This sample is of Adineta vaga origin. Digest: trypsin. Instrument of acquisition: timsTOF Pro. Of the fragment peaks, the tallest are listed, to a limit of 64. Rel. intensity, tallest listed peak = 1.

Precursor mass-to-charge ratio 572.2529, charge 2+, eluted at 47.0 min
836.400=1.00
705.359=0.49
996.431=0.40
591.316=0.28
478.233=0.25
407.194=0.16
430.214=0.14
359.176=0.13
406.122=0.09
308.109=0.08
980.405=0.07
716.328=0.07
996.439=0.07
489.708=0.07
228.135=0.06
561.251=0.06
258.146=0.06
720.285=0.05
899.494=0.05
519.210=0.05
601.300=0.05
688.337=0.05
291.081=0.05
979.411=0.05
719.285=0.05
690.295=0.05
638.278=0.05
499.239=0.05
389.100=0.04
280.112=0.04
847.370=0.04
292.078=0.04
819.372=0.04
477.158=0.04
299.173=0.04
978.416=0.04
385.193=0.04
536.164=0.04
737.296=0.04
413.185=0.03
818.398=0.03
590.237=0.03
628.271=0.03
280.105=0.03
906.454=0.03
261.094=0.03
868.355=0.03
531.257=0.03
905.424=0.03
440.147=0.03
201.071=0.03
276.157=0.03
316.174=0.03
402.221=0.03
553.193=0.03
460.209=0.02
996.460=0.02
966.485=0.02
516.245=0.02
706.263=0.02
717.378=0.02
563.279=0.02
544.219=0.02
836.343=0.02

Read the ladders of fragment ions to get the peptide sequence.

A precursor at m/z 572.2529 with charge 2+ means a neutral mass of 1142.491 Da.

y series, C-terminal end first, starting from the mass of water plus a proton (19.018):
y2 276.157: +257.139 = perhaps E + K, or R + T (order unknown)
y3 407.194: +131.037 = M
y4 478.233: +71.039 = A
y5 591.316: +113.083 = L/I
y6 705.359: +114.043 = N
y7 836.400: +131.041 = M
y8 996.431: +160.031 = C(+57.02)
Delta (MH+ - last y): 147.07 = F

The b series goes from the N-terminus, and its starting value is a proton (1.007):
b2 308.109: +307.102 = perhaps C(+57.02) + F (order unknown)
b4 553.193: +245.084 = perhaps M + N (order unknown)
b6 737.296: +184.103 = perhaps A + L/I, or P + S (order unknown)
b7 868.355: +131.059 = M
MH+ less water exceeds the last b ion by 257.13, corresponding to perhaps A + W, or E + K, or R + T (order unknown)

That gives FC[Carbamidomethyl]MNLAM[gap 257.139]; these steps do not settle the rest. Read L as L or I.

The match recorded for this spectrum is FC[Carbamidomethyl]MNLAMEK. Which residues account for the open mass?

257.139 Da is EK, whose residues add up to 257.138.
Total: 1142.492 Da calculated, 1142.491 Da from the precursor.

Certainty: 99%
Fragment matches: [(228.135, "internal NL"), (258.146, "y(2)-H2O"), (276.157, "y(2)"), (280.112, "a(2)"), (292.078, "internal C[Carbamidomethyl]M"), (299.173, "internal NLA"), (308.109, "b(2)"), (359.176, "internal MNL"), (406.122, "internal C[Carbamidomethyl]MN"), (407.194, "y(3)"), (430.214, "internal MNLA"), (478.233, "y(4)"), (489.708, "y(8)-H2O^2"), (536.164, "b(4)-NH3"), (553.193, "b(4)"), (591.316, "y(5)"), (688.337, "y(6)-NH3"), (705.359, "y(6)"), (720.285, "b(6)-NH3"), (737.296, "b(6)"), (818.398, "y(7)-H2O"), (819.372, "y(7)-NH3"), (836.400, "y(7)"), (868.355, "b(7)"), (978.416, "y(8)-H2O"), (979.411, "y(8)-NH3"), (996.431, "y(8)")]